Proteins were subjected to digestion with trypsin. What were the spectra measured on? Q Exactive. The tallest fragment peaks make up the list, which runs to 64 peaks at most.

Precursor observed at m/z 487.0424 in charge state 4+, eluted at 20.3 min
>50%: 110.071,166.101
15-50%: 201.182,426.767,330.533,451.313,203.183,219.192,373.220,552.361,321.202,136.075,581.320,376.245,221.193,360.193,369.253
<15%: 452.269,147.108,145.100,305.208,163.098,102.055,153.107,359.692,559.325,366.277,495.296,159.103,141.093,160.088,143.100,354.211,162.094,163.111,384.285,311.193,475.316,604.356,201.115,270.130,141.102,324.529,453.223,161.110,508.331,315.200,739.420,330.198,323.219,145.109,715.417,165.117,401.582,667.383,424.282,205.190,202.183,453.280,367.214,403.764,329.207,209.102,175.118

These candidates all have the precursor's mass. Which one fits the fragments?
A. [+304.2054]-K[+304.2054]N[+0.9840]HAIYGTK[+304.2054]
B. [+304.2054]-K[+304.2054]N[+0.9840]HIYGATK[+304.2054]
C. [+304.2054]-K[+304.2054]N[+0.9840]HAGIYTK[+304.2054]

C

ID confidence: 0.99
Ion assignments: 451.313 y1; 552.361 y2; 715.417 y3; 369.253 b1²⁺; 426.767 b2²⁺; 495.296 b3²⁺; 330.533 b3³⁺; 354.211 b4³⁺; 559.325 b5²⁺; 373.220 b5³⁺; 110.071 H immonium; 136.075 Y immonium; 305.208 tag ion